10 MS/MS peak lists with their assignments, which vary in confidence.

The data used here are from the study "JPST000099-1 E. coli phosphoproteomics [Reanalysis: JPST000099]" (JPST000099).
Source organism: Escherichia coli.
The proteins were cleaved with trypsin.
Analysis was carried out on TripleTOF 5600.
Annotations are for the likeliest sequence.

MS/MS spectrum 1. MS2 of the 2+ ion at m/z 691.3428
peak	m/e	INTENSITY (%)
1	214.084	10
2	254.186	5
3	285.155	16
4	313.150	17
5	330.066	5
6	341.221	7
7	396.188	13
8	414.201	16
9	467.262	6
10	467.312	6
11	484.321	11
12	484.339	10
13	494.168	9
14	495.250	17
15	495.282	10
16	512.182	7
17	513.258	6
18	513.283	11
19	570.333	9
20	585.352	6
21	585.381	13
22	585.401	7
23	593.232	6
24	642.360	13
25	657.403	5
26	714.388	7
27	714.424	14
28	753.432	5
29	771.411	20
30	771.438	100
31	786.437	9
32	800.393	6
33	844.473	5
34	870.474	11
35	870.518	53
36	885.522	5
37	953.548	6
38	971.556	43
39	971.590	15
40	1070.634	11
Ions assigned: 484.321 is y4+, 585.381 is y5+, 714.424 is y6+, 771.438 is y7+, 870.518 is y8+, 971.556 is y9+, 1070.634 is y10+, 512.182 is b5+, 467.312 is y4-NH3+, 753.432 is y7-H2O+, 953.548 is y9-H2O+, 570.333 is y11-H3PO4++, 214.084 is b3-H3PO4+, 313.150 is b4-H3PO4+, 414.201 is b5-H3PO4+, 494.168 is b5-H2O+, 513.283 is b6-H3PO4+, 593.232 is b6-H2O+, 800.393 is b9-H3PO4+, 642.360 is precursor-H3PO4++
Rank 1: SGS[Phospho]VTVGETPVIR (confidence 0.75); else S[Phospho]GSVTVGETPVIR (confidence 0.20)
These differ only in where the modification sits.

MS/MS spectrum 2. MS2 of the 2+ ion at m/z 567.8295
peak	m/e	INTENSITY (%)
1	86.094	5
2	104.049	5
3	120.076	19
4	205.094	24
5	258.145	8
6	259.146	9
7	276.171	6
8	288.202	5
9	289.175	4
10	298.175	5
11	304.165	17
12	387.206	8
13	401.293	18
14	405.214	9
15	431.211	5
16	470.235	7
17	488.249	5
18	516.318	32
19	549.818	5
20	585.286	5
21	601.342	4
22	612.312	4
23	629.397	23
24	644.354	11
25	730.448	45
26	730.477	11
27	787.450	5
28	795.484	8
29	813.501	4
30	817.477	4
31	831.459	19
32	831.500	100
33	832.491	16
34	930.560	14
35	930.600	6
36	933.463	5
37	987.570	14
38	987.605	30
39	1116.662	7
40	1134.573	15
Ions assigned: 288.202 is y2+, 401.293 is y3+, 516.318 is y4+, 629.397 is y5+, 730.448 is y6+, 831.500 is y7+, 930.560 is y8+, 987.570 is y9+, 205.094 is b2+, 304.165 is b3+, 405.214 is b4+, 387.206 is b4-H2O+, 488.249 is b5-H2O+, 601.342 is b6-H2O+, 276.171 is a3+, 258.145 is int GVT, 431.211 is int TTLD, 86.094 is imm(L/I)
Rank 1: FGVTTLDIIR (confidence 0.99)
Elemental formula: C52H87N13O15 | Calculated monoisotopic mass: 1133.6445 Da | Cleavage: one end was not made by the enzyme

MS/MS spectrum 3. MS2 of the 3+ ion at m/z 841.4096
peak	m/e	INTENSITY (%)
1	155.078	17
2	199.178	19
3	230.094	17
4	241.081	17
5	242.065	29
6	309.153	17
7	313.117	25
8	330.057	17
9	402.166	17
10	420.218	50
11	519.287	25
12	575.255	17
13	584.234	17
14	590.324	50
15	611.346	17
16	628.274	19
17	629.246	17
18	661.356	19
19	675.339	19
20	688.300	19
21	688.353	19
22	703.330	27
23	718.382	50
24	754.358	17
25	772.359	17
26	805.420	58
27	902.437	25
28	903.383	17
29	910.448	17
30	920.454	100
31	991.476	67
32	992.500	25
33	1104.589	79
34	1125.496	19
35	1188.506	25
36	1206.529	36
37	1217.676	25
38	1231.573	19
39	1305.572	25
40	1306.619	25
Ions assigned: 420.218 is y4+, 519.287 is y5+, 590.324 is y6+, 661.356 is y7+, 718.382 is y8+, 805.420 is y9+, 920.454 is y10+, 991.476 is y11+, 910.448 is y20++, 402.166 is b5+, 703.330 is b8+, 1305.572 is b15+, 902.437 is y10-H2O+, 313.117 is b4-H2O+, 772.359 is b9-H2O+, 903.383 is b10-H2O+, 1188.506 is b14-H2O+
Rank 1: N[Deamidated]GGTATTVSMGNGGVLLADSGAAVSGTR (confidence 0.90)
Elemental formula: C101H172N32O41S | Calculated monoisotopic mass: 2521.2078 Da

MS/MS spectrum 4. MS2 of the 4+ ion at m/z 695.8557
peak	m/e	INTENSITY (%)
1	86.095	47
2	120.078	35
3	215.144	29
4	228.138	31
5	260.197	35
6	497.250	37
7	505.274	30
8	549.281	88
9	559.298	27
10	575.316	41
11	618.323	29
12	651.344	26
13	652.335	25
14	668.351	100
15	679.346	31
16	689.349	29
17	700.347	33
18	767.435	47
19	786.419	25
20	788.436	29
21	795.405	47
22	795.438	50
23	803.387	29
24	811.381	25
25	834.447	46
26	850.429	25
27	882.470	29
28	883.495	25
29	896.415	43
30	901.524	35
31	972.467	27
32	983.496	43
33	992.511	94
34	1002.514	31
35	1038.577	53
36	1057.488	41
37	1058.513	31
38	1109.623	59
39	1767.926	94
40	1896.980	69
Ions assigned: 260.197 is y2+, 575.316 is y4+, 689.349 is y5+, 788.436 is y6+, 901.524 is y7+, 1038.577 is y8+, 1109.623 is y9+, 1767.926 is y15+, 1896.980 is y16+, 992.511 is y17++, 549.281 is b5+, 795.405 is b7+, 883.495 is y7-H2O+, 767.435 is y13-H2O++, 983.496 is y17-H2O++, 497.250 is b9-H2O++, 86.095 is imm(L/I), 120.078 is imm(F)
Rank 1: ARGYTFVSETDTEVIAHLVNWELK at M+2 (confidence 0.90)
Elemental formula: C126H192N32O39 | Calculated monoisotopic mass: 2777.4024 Da

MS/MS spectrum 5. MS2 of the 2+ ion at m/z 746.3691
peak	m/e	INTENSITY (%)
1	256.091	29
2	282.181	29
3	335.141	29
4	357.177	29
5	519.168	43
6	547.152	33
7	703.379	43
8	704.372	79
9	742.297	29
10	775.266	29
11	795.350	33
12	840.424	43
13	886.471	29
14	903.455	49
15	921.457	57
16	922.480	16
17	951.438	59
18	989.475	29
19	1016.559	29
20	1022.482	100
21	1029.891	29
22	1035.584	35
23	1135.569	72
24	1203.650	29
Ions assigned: 795.350 is y7+, 951.438 is y9+, 1022.482 is y10+, 1135.569 is y11+, 357.177 is b3+
Rank 1: DQLIAGVQ[Deamidated]DAFADK (confidence 0.80)

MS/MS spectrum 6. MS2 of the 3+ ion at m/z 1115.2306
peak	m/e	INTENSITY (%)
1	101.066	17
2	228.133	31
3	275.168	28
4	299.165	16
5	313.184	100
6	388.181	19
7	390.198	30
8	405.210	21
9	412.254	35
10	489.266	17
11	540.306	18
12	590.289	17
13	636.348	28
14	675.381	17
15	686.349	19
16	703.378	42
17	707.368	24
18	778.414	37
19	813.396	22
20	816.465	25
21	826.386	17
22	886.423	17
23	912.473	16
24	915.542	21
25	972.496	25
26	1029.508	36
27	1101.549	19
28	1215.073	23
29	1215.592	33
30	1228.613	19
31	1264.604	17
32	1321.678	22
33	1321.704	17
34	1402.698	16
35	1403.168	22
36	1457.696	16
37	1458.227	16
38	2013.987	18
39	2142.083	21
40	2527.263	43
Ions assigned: 275.168 is y3+, 390.198 is y4+, 489.266 is y5+, 707.368 is y7+, 778.414 is y8+, 972.496 is y10+, 1029.508 is y11+, 1228.613 is y13+, 1215.073 is y24++, 1264.604 is y25++, 1402.698 is y27++, 313.184 is b3+, 412.254 is b4+, 540.306 is b5+, 703.378 is b6+, 816.465 is b7+, 915.542 is b8+, 1457.696 is y28-H2O++, 1458.227 is y28-NH3++, 686.349 is b6-NH3+, 675.381 is a6+, 228.133 is int QV, 405.210 is int QYL
Rank 1: IAQVQYLVDGLEEIGVVC[Carbamidomethyl]Q[Deamidated]QAGGHAAFVDAGK (confidence 0.45)

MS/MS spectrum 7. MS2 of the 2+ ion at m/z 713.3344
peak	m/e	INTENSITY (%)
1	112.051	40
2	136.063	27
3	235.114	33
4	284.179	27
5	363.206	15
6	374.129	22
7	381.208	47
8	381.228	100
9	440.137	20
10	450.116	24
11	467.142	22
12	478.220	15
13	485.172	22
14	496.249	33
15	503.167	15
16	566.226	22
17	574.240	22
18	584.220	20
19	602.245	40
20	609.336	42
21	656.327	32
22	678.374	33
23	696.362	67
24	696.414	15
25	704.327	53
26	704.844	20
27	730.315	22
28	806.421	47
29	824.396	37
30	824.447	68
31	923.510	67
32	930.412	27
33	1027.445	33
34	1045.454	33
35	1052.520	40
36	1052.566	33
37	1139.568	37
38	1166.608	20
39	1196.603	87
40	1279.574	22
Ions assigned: 381.228 is y3+, 496.249 is y4+, 609.336 is y5+, 696.362 is y6+, 923.510 is y8+, 1052.520 is y9+, 1139.568 is y10+, 1196.603 is y11+, 374.129 is b4+, 503.167 is b5+, 602.245 is b6+, 930.412 is b9+, 1045.454 is b10+, 1279.574 is b12+, 806.421 is y7-H2O+, 485.172 is b5-H2O+, 584.220 is b6-H2O+, 1027.445 is b10-H2O+, 704.327 is precursor-H2O++
Rank 1: NN[Deamidated]GSEVQSLDPHK (confidence 0.85); else N[Deamidated]NGSEVQSLDPHK (confidence 0.10)
These differ only in where the modification sits.
Elemental formula: C58H92N18O24 | Calculated monoisotopic mass: 1424.6532 Da

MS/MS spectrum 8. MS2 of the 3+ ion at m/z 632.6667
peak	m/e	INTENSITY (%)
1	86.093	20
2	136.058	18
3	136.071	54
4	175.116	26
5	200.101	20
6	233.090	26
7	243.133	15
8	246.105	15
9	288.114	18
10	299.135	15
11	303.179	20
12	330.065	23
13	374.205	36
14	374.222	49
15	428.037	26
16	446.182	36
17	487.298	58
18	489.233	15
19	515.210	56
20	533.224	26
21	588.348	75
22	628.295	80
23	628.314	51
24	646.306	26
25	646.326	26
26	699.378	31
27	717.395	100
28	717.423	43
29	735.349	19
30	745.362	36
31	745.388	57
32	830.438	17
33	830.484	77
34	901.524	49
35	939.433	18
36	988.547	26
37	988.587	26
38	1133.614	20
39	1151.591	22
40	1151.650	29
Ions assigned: 175.116 is y1+, 303.179 is y2+, 374.222 is y3+, 487.298 is y4+, 588.348 is y5+, 717.395 is y6+, 830.484 is y7+, 901.524 is y8+, 988.547 is y9+, 1151.591 is y10+, 246.105 is b2+, 446.182 is b4+, 533.224 is b5+, 646.306 is b6+, 745.362 is b7+, 699.378 is y6-H2O+, 1133.614 is y10-H2O+, 299.135 is b3-H2O+, 515.210 is b5-H2O+, 628.295 is b6-H2O+, 243.133 is int LE
Rank 1: [Carbamidomethyl]-STAESIVYSALETLAQR (confidence 0.70)

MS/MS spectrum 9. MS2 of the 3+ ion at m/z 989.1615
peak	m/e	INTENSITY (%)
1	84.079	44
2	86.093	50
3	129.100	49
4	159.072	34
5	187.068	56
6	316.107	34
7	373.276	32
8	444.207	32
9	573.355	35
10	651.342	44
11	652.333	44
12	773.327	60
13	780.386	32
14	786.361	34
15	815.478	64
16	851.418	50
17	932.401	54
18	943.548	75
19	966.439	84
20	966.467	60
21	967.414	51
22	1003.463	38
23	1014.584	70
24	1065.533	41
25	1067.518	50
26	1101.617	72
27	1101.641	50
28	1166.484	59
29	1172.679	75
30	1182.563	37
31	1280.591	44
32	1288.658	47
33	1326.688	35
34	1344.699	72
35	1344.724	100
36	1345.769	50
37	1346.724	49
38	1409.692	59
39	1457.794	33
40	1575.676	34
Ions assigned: 373.276 is y3+, 573.355 is y5+, 815.478 is y7+, 943.548 is y8+, 1014.584 is y9+, 1101.617 is y10+, 1344.699 is y13+, 1457.794 is y14+, 1166.484 is b10+, 1409.692 is b26++, 1326.688 is y13-H2O+, 967.414 is b18-NH3++, 444.207 is int KADE
Rank 1: S[Phospho]VNDVKADEQILDIGDASAQELAEILK at M+1 (confidence 0.80); else S[Phospho]VN[Deamidated]DVKADEQILDIGDASAQELAEILK (confidence 0.05)
The extra dalton could be deamidation or an isotope peak.

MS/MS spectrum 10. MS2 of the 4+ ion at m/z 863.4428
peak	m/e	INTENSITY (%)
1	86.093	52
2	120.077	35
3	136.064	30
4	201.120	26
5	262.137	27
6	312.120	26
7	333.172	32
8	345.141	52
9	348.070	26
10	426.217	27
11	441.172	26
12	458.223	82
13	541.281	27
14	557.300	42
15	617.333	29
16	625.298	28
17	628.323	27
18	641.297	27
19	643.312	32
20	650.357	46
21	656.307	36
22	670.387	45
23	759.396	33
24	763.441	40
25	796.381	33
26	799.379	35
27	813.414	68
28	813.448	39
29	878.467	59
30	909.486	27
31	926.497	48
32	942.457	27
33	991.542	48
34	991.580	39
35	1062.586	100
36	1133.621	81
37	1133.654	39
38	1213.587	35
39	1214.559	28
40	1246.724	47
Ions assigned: 262.137 is y2+, 333.172 is y3+, 650.357 is y6+, 763.441 is y7+, 878.467 is y8+, 991.542 is y9+, 1062.586 is y10+, 1133.621 is y11+, 1246.724 is y12+, 909.486 is y19++, 345.141 is b3+, 458.223 is b4+, 557.300 is b5+, 628.323 is b6+, 813.414 is b8+, 926.497 is b9+, 796.381 is b8-NH3+
Rank 1: [Carbamidomethyl]-GTEIVANAIADSEAFSIAGGGDTLAAIDLFGIADK (confidence 0.40)